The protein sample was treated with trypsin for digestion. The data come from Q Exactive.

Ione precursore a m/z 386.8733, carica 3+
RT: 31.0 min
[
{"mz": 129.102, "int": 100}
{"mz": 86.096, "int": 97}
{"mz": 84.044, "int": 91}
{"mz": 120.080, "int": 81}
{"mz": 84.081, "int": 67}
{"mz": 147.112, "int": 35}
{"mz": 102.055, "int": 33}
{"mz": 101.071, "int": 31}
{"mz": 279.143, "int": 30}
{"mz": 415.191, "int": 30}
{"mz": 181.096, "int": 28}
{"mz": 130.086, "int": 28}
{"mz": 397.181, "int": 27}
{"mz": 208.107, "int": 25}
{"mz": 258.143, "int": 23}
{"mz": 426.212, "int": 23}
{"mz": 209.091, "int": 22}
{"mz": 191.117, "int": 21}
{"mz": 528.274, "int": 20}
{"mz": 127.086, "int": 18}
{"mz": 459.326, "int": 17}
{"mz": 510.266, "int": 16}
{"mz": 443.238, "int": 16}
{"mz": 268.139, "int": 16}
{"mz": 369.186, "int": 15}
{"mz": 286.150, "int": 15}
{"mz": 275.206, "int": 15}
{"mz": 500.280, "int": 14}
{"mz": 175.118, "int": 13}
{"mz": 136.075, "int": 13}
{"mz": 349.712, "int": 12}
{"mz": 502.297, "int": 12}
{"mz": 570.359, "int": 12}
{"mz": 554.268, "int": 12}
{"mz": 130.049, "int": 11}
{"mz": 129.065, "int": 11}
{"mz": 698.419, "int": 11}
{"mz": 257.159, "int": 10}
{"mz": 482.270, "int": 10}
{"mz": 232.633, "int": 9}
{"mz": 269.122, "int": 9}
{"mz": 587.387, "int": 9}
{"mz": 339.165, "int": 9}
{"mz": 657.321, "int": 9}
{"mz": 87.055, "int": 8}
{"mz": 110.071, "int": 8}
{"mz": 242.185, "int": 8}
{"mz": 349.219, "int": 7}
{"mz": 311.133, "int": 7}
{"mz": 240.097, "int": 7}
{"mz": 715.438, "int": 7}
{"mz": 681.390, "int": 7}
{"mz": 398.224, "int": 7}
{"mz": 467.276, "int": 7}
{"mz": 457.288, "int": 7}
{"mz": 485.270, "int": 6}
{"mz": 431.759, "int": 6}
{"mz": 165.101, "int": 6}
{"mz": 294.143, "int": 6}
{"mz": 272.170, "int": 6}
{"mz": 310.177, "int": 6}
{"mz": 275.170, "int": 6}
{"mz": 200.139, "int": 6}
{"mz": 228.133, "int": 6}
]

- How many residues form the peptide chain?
  It has 9 residues.

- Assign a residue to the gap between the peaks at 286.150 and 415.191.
  The step is 129.041; glutamate (E) has residue mass 129.043 and matches it.

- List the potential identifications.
  ERELENLQK
Confidence in the match: 99%
Other possibilities: none in contention

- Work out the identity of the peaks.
  84.044 = imm(E-H2O); 84.081 = imm(K-NH3); 86.096 = imm(L/I); 87.055 = imm(N); 101.071 = imm(Q); 102.055 = a_1; 129.102 = y_1-H2O; 130.086 = y_1-NH3; 147.112 = y_1; 257.159 = y_2-H2O; 258.143 = y_2-NH3; 268.139 = b_2-H2O; 269.122 = b_2-NH3; 275.170 = y_2; 286.150 = b_2; 397.181 = b_3-H2O; 415.191 = b_3; 485.270 = y_4-NH3; 500.280 = a_4; 502.297 = y_4; 510.266 = b_4-H2O; 528.274 = b_4; 657.321 = b_5